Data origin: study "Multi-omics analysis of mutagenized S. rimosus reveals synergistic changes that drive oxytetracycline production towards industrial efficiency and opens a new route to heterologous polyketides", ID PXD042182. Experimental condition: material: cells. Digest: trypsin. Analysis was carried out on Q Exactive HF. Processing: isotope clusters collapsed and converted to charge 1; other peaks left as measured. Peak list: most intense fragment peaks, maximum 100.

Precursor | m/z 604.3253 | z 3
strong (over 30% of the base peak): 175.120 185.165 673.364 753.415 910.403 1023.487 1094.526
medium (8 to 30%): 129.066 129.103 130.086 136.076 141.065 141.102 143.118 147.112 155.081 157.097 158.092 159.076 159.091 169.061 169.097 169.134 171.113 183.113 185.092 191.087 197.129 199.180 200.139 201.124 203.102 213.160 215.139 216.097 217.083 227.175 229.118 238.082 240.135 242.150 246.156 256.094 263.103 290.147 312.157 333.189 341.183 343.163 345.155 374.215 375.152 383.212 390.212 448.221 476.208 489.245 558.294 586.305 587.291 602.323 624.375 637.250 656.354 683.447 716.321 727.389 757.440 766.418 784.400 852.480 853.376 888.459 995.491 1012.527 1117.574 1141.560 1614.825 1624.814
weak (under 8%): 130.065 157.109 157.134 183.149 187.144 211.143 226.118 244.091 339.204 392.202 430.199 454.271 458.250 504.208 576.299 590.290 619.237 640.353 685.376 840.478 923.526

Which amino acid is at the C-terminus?
Arginine (R)

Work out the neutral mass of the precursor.
Take the m/z, subtract 1.00728, multiply what remains by 3, and you get 1809.954 Da.

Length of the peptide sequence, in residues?
17 residues long.

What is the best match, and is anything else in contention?
KPVDLAEVASQALDQAR (almost certain, 99%)

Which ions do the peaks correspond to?
175.12 y_1, 673.36 y_6, 753.42 b_7, 602.32 y_5, 852.48 b_8, 888.46 y_8, 489.25 y_4, 374.22 y_3, 158.09 y_1-NH3, 312.16 int PVD, 246.16 y_2, 784.40 y_7-NH3, 624.38 b_6, 923.53 b_9, 157.11 y_1-H2O, 392.20 y_7-H2O 2+

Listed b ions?
b6, b7, b8 and b9.